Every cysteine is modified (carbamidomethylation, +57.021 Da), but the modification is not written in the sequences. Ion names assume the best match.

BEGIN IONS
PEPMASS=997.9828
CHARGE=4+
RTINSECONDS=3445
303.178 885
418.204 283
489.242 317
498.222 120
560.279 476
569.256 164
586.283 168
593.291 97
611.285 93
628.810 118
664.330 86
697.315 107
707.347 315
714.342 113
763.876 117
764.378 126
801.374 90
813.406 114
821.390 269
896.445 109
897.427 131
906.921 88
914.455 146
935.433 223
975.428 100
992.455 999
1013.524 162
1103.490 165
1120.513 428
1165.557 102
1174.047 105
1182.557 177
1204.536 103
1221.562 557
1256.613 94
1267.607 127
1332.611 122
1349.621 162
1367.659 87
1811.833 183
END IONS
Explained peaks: 303.178 is y2 +QR; 418.204 is y3 +D; 489.242 is y4 +A; 560.279 is y5 +A; 707.347 is y6 +F; 821.390 is y7 +N; 935.433 is y8 +N; 992.455 is y9 +G; 1120.513 is y10 +Q; 1221.562 is y11 +T; 611.285 is y11^2; 1349.621 is y12 +Q; 1811.833 is y16; 1182.557 is y20^2; 1267.607 is y22^2 +AV; 586.283 is b6; 714.342 is b7 +Q; 801.374 is b8 +S; 914.455 is b9 +L; 1013.524 is b10 +V; 1256.613 is b13 +N[Deamidated]GA; 975.428 is y9-17; 1103.490 is y10-17; 1204.536 is y11-17; 1174.047 is y20-17^2; 498.222 is b5-17; 569.256 is b6-17; 697.315 is b7-17; 896.445 is b9-18; 897.427 is b9-17
Best candidate: ALTDNAQSLVN[Deamidated]GAAQAVYNKFPYTTQTQGNNFAADQR (prob. 95%)
Modified residues: deamidation on N11
Elemental formula: C172H262N50O60
Calculated mass: 3987.8987 Da
Precursor error: +0.8 ppm
Explained intensity: 87%
Backbone bonds with an ion: 20 of 36
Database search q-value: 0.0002
From protein: C-phycocyanin alpha subunit (cpcA, Q54715)
Protein positions: 43-79
Species: Synechocystis sp.
Neutral mass: 3987.902 Da

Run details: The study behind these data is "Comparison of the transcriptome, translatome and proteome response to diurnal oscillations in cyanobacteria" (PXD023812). Species: Synechocystis sp. PCC 6803 substr. GT-I. The sample: strain: PCC 6803 substrain GT-I; material: cells; medium: BG-11; setting: turbidostat photobioreactor, artificial day-night light regime, 7% CO2. The protease here was trypsin. The measurements used Q Exactive HF as the mass spectrometer and HCD for fragmentation.